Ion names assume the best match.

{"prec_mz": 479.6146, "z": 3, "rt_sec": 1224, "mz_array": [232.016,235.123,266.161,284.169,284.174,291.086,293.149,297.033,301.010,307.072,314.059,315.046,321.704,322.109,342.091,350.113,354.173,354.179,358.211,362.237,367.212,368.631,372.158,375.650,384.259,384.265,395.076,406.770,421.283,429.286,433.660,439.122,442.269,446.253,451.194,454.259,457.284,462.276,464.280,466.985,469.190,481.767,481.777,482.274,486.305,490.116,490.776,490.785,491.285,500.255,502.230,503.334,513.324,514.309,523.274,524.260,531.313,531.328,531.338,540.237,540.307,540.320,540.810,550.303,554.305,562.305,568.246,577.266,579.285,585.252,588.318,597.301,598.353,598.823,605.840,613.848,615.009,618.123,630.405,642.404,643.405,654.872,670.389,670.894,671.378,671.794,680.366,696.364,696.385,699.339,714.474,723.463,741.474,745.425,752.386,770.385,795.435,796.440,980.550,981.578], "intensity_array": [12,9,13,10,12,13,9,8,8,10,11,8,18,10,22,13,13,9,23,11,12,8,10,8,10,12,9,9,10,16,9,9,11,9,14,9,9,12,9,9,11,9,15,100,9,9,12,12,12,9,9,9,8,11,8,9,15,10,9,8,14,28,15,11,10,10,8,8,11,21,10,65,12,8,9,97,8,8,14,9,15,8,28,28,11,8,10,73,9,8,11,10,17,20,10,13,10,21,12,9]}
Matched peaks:
  266.161 y2-H2O
  284.174 y2
  321.704 b6(2+)
  358.211 b3
  362.237 b7-H2O(2+)
  367.212 y3-H2O
  384.265 int(VGKV)
  429.286 a4
  442.269 int(KVVD)
  451.194 int(DPTH)
  457.284 b4
  462.276 y8(2+)
  481.777 y9-H2O(2+)
  482.274 y4
  490.776 y9(2+)
  514.309 b5
  531.313 y10-H2O(2+)
  540.320 y10(2+)
  579.285 y5-H2O
  597.301 y5
  613.848 y11(2+)
  642.404 b6
  670.389 y12(2+)
  670.894 y12(2+) 13C
  696.364 y6
  723.463 b7-H2O
  741.474 b7
  795.435 y7
  980.550 y9
Top candidate: PIFVGKVVDPTHK
Est. probability: 50%
Not ruled out: PLFVGKVVDPTHK, probability 50%

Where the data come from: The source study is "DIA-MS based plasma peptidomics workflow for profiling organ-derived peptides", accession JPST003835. Sample origin: Mus musculus. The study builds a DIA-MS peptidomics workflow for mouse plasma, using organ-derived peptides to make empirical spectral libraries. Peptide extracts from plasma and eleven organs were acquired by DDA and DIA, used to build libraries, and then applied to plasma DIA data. The peptides went into the measurement without being digested by a protease. Analysis was carried out on timsTOF HT.